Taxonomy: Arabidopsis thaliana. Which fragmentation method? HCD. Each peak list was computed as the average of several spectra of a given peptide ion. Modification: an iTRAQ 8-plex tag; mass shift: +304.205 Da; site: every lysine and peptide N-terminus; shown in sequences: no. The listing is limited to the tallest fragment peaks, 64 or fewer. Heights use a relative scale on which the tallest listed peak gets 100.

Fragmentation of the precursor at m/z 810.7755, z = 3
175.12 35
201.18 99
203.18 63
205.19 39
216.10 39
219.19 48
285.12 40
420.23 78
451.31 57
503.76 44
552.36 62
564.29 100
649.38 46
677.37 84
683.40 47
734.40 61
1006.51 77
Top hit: DSGIGSQGVTNSINLMTK
Reliability: fairly confident, 90%
Mods: only the fixed ones
Monoisotopic mass: 2429.3045 Da
Intensity explained: 64%
Source protein: NADP-dependent glyceraldehyde-3-phosphate dehydrogenase (ALDH11A3, Q1WIQ6)
Taxon: Arabidopsis thaliana
Matched peaks:
175.12 35 n/a
201.18 99 n/a
203.18 63 n/a
205.19 39 n/a
216.10 39 int. SQ
219.19 48 n/a
285.12 40 n/a
420.23 78 b1
451.31 57 y1
503.76 44 n/a
552.36 62 y2
564.29 100 b3
649.38 46 a4
677.37 84 b4
683.40 47 y3
734.40 61 b5
1006.51 77 b8